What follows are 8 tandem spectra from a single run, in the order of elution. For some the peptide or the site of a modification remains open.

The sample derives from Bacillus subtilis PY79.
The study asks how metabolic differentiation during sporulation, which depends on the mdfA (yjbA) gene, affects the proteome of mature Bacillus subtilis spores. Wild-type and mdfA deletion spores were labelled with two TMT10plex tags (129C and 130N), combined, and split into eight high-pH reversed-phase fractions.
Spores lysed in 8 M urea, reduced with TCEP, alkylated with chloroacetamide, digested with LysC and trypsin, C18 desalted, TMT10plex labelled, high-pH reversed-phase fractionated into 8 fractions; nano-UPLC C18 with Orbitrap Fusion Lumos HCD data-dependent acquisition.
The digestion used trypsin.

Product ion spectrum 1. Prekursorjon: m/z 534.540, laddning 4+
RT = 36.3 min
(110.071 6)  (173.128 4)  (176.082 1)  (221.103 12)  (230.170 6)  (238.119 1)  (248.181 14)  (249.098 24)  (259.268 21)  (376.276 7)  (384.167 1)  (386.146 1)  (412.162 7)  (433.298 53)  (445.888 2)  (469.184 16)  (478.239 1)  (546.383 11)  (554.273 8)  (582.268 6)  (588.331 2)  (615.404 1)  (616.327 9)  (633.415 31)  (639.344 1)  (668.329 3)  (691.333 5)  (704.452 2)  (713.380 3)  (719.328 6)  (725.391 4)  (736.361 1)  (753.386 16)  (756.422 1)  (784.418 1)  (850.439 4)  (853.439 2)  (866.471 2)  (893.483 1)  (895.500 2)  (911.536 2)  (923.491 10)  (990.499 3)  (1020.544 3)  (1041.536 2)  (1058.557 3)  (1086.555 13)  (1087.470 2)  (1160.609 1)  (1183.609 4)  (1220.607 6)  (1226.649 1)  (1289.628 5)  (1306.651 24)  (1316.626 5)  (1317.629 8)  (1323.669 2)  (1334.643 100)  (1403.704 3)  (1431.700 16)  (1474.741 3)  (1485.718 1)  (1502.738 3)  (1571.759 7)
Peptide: [+229.1629]-QHYGIHGTN[-17.0265]NPASIGK[+229.1629]
Est. probability: 0.15
Close rivals: [+229.1629]-Q[-17.0265]HYGIHGTNNPASIGK[+229.1629] (0.15); [+229.1629]-QHYGIHGTNN[-17.0265]PASIGK[+229.1629] (0.05)
Marked peaks for the leading candidate:
  376.276 y1
  433.298 y2
  546.383 y3
  633.415 y4
  704.452 y5
  1220.607 b9
  1334.643 b10
  1431.700 b11
  1502.738 b12
  615.404 y4-H2O
  1316.626 b10-H2O
  1317.629 b10-NH3
  1485.718 b12-NH3
  1571.759 b13-H2O
  1306.651 a10
  1403.704 a11
  1474.741 a12
  110.071 immonium H
  230.170 tag ion

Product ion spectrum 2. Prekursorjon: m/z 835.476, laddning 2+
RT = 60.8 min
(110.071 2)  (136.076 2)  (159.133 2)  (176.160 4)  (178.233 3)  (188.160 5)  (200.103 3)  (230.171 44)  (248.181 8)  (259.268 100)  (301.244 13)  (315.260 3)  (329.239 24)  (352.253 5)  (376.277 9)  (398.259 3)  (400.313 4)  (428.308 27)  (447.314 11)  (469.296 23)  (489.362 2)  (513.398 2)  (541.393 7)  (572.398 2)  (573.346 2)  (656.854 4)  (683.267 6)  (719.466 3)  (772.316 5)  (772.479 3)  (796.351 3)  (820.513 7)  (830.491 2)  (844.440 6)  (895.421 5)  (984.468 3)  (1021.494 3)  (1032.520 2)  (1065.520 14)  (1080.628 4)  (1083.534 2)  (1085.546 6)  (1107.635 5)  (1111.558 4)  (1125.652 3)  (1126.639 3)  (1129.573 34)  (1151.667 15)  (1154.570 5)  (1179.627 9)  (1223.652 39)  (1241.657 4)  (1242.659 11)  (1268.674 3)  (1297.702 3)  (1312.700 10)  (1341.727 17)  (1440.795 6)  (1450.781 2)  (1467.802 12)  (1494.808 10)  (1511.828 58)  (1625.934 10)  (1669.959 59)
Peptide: [+229.1629]-VVIPSTPYDAK[+229.1629] with a sodium ion in place of a proton (+21.982 Da) (unlocalised)
Est. probability: 0.90
From protein: Pyruvate dehydrogenase E1 component subunit beta (pdhB, P21882)
Marked peaks:
  376.277 y1
  447.314 y2
  844.440 y5
  1032.520 y7
  1129.573 y8
  1242.659 y9
  1341.727 y10
  329.239 b1
  428.308 b2
  541.393 b3
  1223.652 b9
  1111.558 y8-H2O
  301.244 a1
  400.313 a2
  513.398 a3
  1669.959 precursor
  683.267 internal-PSTPYD[+21.9819]
  136.076 immonium Y
  230.171 tag ion

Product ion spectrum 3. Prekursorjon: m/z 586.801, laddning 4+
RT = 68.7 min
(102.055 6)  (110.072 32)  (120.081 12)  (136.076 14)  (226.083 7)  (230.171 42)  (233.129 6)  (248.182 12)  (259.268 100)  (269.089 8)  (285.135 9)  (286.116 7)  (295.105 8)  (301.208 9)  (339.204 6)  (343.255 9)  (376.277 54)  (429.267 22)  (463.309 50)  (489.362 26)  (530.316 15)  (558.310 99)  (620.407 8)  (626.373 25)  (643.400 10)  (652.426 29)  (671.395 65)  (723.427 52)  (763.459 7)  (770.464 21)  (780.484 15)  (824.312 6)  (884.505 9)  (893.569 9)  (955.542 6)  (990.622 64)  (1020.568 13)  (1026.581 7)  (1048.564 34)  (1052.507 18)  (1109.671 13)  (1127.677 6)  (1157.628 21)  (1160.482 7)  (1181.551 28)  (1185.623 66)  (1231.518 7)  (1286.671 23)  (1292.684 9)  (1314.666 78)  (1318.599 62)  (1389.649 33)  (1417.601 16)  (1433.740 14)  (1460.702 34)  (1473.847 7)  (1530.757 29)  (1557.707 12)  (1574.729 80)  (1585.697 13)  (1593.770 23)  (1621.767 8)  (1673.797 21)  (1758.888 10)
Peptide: [+229.1629]-AQELVNAAHEFC[+57.0215]PYSK[+229.1629] plus a sodium ion in place of a proton (+21.982 Da), site not determined
Est. probability: 0.90
From protein: Organic hydroperoxide resistance protein OhrB (ohrB, P80242)
Marked peaks:
  376.277 y1
  463.309 y2
  626.373 y3
  723.427 y4
  1181.551 y7
  1318.599 y8
  1389.649 y9
  1574.729 y11
  1673.797 y12
  301.208 b1
  429.267 b2
  558.310 b3
  671.395 b4
  770.464 b5
  884.505 b6
  955.542 b7
  1026.581 b8
  1314.666 b10
  1621.767 b12
  1557.707 y11-NH3
  530.316 a3
  643.400 a4
  1286.671 a10
  1593.770 a12
  102.055 immonium E
  110.072 immonium H
  120.081 immonium F
  136.076 immonium Y
  230.171 tag ion

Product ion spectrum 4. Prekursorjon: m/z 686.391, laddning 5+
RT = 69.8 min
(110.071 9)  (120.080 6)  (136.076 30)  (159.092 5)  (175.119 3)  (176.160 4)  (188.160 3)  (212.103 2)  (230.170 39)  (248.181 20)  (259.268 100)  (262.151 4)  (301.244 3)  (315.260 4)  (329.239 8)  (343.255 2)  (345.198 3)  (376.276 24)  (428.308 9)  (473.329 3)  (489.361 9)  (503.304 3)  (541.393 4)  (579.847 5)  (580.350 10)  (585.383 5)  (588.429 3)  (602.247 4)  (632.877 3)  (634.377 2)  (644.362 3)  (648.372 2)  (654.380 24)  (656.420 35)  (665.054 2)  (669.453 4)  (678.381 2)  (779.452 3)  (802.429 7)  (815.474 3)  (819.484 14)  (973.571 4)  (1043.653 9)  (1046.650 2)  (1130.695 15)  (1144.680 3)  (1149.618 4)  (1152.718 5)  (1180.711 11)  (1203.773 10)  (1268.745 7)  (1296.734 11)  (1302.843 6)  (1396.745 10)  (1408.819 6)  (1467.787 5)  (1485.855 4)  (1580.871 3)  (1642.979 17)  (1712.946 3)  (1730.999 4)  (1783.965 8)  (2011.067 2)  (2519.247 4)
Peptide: [+229.1629]-VVIN[+0.9840]YYSNK[+229.1629]QDPNEVK[+229.1629]EEVIK[+229.1629] with an M+2 precursor
Est. probability: 0.90
Modified residues: a TMT 6/10/11-plex tag on the N-terminus, deamidation on N4, a TMT 6/10/11-plex tag on K9, a TMT 6/10/11-plex tag on K16 and a TMT 6/10/11-plex tag on K21
Intensity explained: 38%
From protein: Glucose 1-dehydrogenase (gdh, P12310)
Order not shown by the fragments: S7-D11, P12-E14, K16-E18
Marked peaks:
  376.276 y1
  489.361 y2
  588.429 y3
  1203.773 y6
  1302.843 y7
  1642.979 y10
  815.474 y15(3+)
  329.239 b1
  428.308 b2
  541.393 b3
  656.420 b4
  819.484 b5
  1783.965 b11
  301.244 a1
  136.076 immonium Y
  230.170 tag ion

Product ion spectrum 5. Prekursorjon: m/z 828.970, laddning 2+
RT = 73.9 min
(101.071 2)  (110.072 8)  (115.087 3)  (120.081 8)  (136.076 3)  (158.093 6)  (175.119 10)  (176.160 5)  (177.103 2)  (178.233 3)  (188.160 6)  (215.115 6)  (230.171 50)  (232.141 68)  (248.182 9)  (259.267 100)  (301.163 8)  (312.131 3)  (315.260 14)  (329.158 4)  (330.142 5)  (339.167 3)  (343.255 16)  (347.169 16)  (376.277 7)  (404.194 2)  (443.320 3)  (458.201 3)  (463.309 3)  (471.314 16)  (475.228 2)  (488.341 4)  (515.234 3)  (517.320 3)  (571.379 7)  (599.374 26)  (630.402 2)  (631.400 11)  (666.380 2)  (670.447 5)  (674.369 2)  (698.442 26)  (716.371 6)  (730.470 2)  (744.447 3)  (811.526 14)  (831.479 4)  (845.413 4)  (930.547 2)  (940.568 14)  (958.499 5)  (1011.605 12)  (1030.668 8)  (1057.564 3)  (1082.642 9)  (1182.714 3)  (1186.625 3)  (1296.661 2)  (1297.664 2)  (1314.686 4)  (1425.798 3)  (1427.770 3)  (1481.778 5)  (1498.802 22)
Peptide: [+229.1629]-LQQVIEAAVQN[+0.9840]GR with an M+1 precursor
Est. probability: 0.90
Modified residues: a TMT 6/10/11-plex tag on the N-terminus and deamidation on N11
Intensity explained: 58%
From protein: Ribonuclease J1 (rnjA, Q45493)
Order not shown by the fragments: none
Marked peaks:
  175.119 y1
  232.141 y2
  347.169 y3
  475.228 y4
  716.371 y7
  845.413 y8
  958.499 y9
  1057.564 y10
  343.255 b1
  471.314 b2
  599.374 b3
  698.442 b4
  811.526 b5
  940.568 b6
  1011.605 b7
  1082.642 b8
  158.093 y1-NH3
  215.115 y2-NH3
  329.158 y3-H2O
  330.142 y3-NH3
  458.201 y4-NH3
  1296.661 y12-NH3
  315.260 a1
  443.320 a2
  571.379 a3
  670.447 a4
  101.071 immonium Q
  230.171 tag ion
  1297.664 y12-NH3 13C

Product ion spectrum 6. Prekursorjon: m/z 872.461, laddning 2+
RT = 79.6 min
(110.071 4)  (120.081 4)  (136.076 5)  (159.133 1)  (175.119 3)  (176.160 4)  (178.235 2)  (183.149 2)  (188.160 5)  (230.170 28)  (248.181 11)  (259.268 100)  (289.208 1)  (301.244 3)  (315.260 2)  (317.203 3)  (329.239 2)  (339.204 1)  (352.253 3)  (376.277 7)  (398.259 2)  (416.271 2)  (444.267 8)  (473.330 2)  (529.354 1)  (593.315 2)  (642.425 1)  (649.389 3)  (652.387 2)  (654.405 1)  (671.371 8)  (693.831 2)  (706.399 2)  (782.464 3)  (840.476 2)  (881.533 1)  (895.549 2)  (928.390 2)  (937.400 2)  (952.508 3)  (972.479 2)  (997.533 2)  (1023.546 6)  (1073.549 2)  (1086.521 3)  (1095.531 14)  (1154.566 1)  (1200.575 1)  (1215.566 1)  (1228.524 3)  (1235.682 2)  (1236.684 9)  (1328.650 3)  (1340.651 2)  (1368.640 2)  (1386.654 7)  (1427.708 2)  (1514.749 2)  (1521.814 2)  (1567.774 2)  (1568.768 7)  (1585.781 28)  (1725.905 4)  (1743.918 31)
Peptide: [+229.1629]-SVLENWDSWK[+229.1629] with a sodium ion in place of a proton (+21.982 Da); the site is not settled
Est. probability: 0.40
Marked peaks:
  376.277 y1
  649.389 y3
  972.479 y5
  1086.521 y6
  1215.566 y7
  1328.650 y8
  1427.708 y9
  317.203 b1
  416.271 b2
  529.354 b3
  1095.531 b7
  1368.640 b9
  398.259 b2-H2O
  289.208 a1
  1340.651 a9
  1743.918 precursor
  230.170 tag ion

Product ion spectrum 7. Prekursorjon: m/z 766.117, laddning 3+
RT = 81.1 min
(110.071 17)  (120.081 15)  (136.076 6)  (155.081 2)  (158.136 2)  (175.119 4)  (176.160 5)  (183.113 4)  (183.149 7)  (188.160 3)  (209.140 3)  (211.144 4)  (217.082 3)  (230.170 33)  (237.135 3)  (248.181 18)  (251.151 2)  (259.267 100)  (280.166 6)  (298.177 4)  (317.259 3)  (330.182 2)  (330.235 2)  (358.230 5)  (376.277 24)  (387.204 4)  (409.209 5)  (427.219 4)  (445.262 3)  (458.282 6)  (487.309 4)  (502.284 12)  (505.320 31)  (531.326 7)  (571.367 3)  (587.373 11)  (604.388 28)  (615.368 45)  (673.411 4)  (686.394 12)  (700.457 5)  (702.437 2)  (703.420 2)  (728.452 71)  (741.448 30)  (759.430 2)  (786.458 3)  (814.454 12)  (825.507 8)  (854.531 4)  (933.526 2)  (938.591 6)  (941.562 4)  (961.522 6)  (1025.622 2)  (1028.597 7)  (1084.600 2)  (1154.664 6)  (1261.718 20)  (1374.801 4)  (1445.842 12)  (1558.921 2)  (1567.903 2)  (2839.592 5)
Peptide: [+229.1629]-QSGIIPISELSSLHVEK[+229.1629] with an M+1 precursor
Est. probability: 0.99
Modified residues: a TMT 6/10/11-plex tag on the N-terminus and a TMT 6/10/11-plex tag on K17
Intensity explained: 59%
From protein: Small ribosomal subunit protein bS1 homolog (ypfD, P38494)
Order not shown by the fragments: none
Marked peaks:
  376.277 y1
  505.320 y2
  604.388 y3
  741.448 y4
  854.531 y5
  941.562 y6
  1028.597 y7
  1567.903 y12
  358.230 b1
  445.262 b2
  502.284 b3
  615.368 b4
  728.452 b5
  825.507 b6
  938.591 b7
  1025.622 b8
  1154.664 b9
  487.309 y2-H2O
  330.235 a1
  587.373 a4
  700.457 a5
  183.149 internal-IP-CO
  209.140 internal-HV-CO
  211.144 internal-IP
  217.082 internal-SE
  237.135 internal-HV
  251.151 internal-LH
  280.166 internal-PIS-H2O
  298.177 internal-PIS
  427.219 internal-PISE
  110.071 immonium H
  230.170 tag ion

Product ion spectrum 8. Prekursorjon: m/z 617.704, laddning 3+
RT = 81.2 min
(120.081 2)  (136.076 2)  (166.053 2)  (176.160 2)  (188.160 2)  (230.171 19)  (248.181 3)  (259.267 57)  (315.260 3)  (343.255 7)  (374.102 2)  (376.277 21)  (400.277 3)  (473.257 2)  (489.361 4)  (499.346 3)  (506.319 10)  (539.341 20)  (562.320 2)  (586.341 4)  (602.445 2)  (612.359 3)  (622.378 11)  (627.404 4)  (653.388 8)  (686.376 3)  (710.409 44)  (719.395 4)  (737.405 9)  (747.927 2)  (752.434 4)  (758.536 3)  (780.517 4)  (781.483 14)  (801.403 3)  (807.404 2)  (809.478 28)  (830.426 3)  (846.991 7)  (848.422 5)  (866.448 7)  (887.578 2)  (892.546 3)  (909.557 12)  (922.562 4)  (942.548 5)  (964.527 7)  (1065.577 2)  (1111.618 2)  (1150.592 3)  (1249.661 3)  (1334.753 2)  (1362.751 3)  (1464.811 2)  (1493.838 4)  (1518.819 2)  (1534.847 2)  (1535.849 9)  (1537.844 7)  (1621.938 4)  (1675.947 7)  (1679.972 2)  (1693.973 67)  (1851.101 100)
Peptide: [+229.1629]-GLVQISDEGVLLK[+229.1629] plus a sodium ion in place of a proton (+21.982 Da), site not determined
Est. probability: 0.40
Marked peaks:
  376.277 y1
  489.361 y2
  602.445 y3
  758.536 y5
  909.557 y6
  1111.618 y8
  400.277 b2
  499.346 b3
  627.404 b4
  942.548 b7
  1150.592 b9
  1249.661 b10
  1362.751 b11
  1334.753 y10-H2O
  1851.101 precursor
  230.171 tag ion